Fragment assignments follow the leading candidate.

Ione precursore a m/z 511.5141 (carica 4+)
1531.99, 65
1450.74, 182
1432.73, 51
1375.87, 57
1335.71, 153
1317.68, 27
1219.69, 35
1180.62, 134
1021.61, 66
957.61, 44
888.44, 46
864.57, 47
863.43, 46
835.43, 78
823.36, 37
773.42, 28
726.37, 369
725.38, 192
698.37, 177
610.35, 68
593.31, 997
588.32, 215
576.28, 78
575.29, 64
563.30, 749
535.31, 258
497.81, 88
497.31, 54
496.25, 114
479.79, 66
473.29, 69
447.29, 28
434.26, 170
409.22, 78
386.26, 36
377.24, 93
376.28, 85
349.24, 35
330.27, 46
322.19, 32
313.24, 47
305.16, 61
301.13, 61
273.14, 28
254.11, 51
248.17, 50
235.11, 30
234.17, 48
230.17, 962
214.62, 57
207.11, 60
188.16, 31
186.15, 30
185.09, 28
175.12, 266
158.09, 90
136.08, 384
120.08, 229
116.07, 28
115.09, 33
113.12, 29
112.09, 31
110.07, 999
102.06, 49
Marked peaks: 175.12: y1 +R, 322.19: y2 +F, 409.22: y3 +S, 496.25: y4 +S, 593.31: y5 +P, 823.36: y7 +DD, 1180.62: y8 +K(tmt), 1317.68: y9 +H, 377.24: b1 +(tmt)-F, 434.26: b2 +G, 563.30: b3 +E, 726.37: b4 +Y, 863.43: b5 +H, 1335.71: b7 +K(tmt)D, 1450.74: b8 +D, 158.09: y1-NH3, 305.16: y2-NH3, 575.29: y5-H2O, 576.28: y5-NH3, 1432.73: b8-H2O, 349.24: a1, 535.31: a3, 698.37: a4, 835.43: a5, 185.09: int(PS), 207.11: int(SF-CO), 235.11: int(SF), 273.14: int(YH-CO), 301.13: int(YH), 473.29: int(K(tmt)D), 588.32: int(K(tmt)DD), 610.35: int(HK(tmt)D), 725.38: int(HK(tmt)DD), 773.42: int(YHK(tmt)D), 102.06: Imm-E, 110.07: Imm-H, 112.09: Imm-R-NH3, 120.08: Imm-F, 136.08: Imm-Y, 230.17: intact tag
Match: (tmt)-FGEYHK(tmt)DDPSSFR
Match confidence: confident
Modifications: a TMT 6/10/11-plex tag on the N-terminus and a TMT 6/10/11-plex tag on K6
Molecular formula: C87[13C]8H137N21[15N]2O27
Calculated monoisotopic mass: 2042.0263 Da
Share of listed intensity explained: 87%
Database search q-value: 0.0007
Stretches of unproven order: none

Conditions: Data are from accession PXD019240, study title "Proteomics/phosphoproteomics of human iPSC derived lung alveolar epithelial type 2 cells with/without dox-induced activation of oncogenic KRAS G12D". The sample derives from Homo sapiens. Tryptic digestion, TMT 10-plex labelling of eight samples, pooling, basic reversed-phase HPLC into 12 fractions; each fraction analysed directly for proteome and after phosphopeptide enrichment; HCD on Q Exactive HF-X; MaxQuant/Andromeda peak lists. The sample: strain: iPSC line with NKX2-1 GFP and SFTPC tdTomato reporters; material: iPSC-derived alveolar epithelial type 2 cells; genotype: doxycycline-inducible KRAS G12D in AAVS1; extract: whole proteome; tmt mix: doxycycline vs vehicle. The proteins underwent trypsin digestion. Instrument | Q Exactive HF-X. Fragment peaks have been charge-reduced to 1+ wherever their charge could be determined.